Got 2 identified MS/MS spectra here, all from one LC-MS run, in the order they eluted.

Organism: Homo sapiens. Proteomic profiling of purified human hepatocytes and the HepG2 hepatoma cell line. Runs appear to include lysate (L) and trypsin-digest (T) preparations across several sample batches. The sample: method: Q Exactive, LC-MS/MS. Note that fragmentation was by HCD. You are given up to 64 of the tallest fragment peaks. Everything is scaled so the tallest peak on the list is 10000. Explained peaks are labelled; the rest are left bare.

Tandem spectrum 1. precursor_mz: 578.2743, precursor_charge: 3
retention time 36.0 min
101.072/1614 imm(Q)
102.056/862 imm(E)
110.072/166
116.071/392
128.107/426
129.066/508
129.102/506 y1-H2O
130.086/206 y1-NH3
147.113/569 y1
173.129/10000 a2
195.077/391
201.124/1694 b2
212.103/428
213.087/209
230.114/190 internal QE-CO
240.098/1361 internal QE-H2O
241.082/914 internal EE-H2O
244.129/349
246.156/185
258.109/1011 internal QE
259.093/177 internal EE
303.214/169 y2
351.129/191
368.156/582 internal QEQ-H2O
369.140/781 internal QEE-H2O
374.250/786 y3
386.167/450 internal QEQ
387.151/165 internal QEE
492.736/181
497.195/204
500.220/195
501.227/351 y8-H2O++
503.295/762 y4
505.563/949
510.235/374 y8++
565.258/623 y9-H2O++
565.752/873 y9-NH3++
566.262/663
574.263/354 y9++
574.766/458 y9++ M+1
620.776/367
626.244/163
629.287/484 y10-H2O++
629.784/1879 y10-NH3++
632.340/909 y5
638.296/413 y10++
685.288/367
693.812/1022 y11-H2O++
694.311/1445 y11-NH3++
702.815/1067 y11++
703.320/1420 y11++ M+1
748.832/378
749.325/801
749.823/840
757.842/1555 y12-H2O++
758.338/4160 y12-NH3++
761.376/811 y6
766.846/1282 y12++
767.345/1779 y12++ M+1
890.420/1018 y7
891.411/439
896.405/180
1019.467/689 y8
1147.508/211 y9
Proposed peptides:
1) SLQEQQEEEEEARK | firm, 99%

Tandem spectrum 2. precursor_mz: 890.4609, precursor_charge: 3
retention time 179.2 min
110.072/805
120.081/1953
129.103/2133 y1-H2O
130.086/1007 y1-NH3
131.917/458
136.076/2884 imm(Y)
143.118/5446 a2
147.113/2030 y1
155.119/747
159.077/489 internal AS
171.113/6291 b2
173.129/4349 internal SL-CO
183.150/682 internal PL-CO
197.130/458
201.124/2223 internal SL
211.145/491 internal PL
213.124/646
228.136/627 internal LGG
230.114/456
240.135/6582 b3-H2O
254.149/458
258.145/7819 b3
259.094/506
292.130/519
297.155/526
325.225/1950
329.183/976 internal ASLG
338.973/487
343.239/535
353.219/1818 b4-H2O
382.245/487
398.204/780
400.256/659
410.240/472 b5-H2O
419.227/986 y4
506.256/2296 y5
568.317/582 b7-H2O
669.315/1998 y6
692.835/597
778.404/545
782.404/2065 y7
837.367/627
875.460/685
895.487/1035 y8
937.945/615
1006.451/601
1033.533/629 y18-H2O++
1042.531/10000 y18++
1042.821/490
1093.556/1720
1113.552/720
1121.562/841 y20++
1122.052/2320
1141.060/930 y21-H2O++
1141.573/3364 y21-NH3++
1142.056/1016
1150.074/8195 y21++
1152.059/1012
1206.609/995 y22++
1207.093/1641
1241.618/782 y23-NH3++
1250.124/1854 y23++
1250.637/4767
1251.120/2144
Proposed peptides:
1) VASLGGTPLYMDRQGIDILYSGSQK | good, 90%